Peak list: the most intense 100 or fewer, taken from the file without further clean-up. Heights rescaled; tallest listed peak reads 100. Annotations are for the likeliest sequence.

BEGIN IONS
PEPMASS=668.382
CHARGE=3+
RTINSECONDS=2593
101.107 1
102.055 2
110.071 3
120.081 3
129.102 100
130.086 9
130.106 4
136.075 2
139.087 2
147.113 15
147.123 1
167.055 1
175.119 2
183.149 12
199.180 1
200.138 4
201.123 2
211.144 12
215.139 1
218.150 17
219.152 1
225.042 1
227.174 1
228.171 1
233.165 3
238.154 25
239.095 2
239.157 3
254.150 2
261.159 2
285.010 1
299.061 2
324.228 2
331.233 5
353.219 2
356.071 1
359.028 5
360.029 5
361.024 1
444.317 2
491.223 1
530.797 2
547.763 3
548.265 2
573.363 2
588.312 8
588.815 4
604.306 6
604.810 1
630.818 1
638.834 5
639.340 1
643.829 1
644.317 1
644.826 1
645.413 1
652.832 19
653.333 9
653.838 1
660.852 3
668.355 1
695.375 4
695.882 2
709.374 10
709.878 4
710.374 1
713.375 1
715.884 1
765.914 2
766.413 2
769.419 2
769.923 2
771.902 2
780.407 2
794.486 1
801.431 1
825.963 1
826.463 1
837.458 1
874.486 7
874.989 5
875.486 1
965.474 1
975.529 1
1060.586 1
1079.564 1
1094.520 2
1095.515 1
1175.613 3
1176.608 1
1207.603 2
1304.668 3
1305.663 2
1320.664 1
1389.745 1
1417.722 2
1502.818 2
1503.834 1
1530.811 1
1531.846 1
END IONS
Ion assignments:
147.113  y1
218.150  y2
331.233  y3
444.317  y4
573.363  y5
769.419  y13^2
825.963  y14^2
874.486  y15^2
353.219  b3
715.884  b12^2
780.407  b13^2
129.102  y1-H2O
130.086  y1-NH3
200.138  y2-H2O
201.123  y2-NH3
238.154  b2-H2O
771.902  b13-NH3^2
228.171  a2
324.228  int(PLL)
101.107  Imm-K
102.055  Imm-E
110.071  Imm-H
130.106  y1-H2O iso1
219.152  y2 iso1
239.157  b2-H2O iso1
769.923  y13^2 iso1
826.463  y14^2 iso1
874.989  y15^2 iso1
875.486  y15^2 iso2
Assignment: [Formyl]-VKPLLNSIRHEDELLAK, 0.85
Elemental formula: C89H151N25O27
Calculated monoisotopic mass: 2002.1211 Da
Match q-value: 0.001
Protein: Myosin-9 (Myh9, Q8VDD5)
Protein positions: 834-850
Precursor neutral mass: 2002.124 Da

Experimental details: This one is from Mus musculus. Protease: trypsin. The instrument was Q Exactive HF, and the fragmentation method was HCD.